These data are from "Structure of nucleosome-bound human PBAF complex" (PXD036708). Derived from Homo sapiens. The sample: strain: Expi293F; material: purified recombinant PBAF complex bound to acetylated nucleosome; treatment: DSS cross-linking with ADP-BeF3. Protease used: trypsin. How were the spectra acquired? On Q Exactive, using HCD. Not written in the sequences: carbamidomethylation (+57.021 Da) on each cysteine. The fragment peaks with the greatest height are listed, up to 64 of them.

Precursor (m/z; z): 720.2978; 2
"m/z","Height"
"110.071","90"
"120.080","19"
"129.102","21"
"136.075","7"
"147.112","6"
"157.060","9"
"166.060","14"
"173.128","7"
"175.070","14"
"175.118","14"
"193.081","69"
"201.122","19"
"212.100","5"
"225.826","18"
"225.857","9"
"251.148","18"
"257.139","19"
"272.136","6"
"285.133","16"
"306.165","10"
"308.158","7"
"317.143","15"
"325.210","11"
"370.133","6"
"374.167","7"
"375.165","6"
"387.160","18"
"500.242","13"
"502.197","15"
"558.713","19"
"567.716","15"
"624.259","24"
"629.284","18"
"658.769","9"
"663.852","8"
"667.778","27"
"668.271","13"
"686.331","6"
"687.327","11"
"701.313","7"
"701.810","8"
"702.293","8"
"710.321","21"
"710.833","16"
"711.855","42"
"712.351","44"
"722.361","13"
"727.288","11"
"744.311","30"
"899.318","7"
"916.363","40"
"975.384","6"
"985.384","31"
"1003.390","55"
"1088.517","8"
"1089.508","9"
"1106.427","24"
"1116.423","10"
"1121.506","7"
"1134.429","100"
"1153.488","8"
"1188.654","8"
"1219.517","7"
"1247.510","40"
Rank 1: RDDIEDGDSMISS
Assignment confidence: very high, 99%
PTMs: none
Formula: C55H90N16O27S
Precursor error: -5.0 ppm
Bond coverage: 10 of 12
Organism: Homo sapiens
Cleavage: one end was not made by the enzyme
Order not fixed by the main ion series: R1-D2, G7-D8
Peak identities: 1134.429 = b10, 193.081 = y2, 1003.390 = b9, 916.363 = b8, 1247.510 = b11, 985.384 = b9-H2O, 744.311 = b6, 667.778 = b12 2+, 624.259 = b11 2+, 1106.427 = a10, 558.713 = b10-H2O 2+, 201.122 = IS internal, 387.160 = b3, 629.284 = b5, 567.716 = b10 2+, 502.197 = b9 2+, 175.070 = y2-H2O, 500.242 = b4, 727.288 = b6-NH3, 306.165 = y3, 1116.423 = b10-H2O, 658.769 = b12-H2O 2+, 1219.517 = a11, 173.128 = IS-CO internal, 370.133 = b3-NH3, 272.136 = b2